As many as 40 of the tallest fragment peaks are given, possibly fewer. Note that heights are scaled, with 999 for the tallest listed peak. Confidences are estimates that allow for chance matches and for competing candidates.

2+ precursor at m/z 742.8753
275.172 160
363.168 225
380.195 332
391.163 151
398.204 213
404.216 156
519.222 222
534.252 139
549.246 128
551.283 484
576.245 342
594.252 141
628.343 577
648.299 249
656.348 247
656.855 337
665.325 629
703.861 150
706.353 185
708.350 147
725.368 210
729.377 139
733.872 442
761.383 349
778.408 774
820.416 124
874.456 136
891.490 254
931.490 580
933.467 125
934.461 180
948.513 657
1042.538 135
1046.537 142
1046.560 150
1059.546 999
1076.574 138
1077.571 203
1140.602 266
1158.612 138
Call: GDGPVQ(-17.03)GIINFEQK (confidence 0.40); alternatively something unlisted (confidence 0.60)
Precursor neutral mass: 1483.736 Da
Peak labels: y_2 (275.172), internal NFE (391.163), y_3 (404.216), b_6-H2O (519.222), y_4-NH3 (534.252), y_4 (551.283), b_7-H2O (576.245), b_7 (594.252), y_11^2 (628.343), y_5-NH3 (648.299), y_12^2 (656.855), y_5 (665.325), prec-H2O^2 (733.872), y_6-NH3 (761.383), y_6 (778.408), b_9 (820.416), y_7-NH3 (874.456), y_7 (891.490), y_8-NH3 (931.490), b_10 (934.461), y_8 (948.513), y_9 (1059.546), y_10-H2O (1140.602), y_10 (1158.612)

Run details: Sample: Homo sapiens. Recorded for this sample: material: cerebral cortex; clinical group: Alzheimer disease; extract: sarkosyl-insoluble fraction. Proteins were proteolysed with trypsin. These spectra were measured on timsTOF Pro.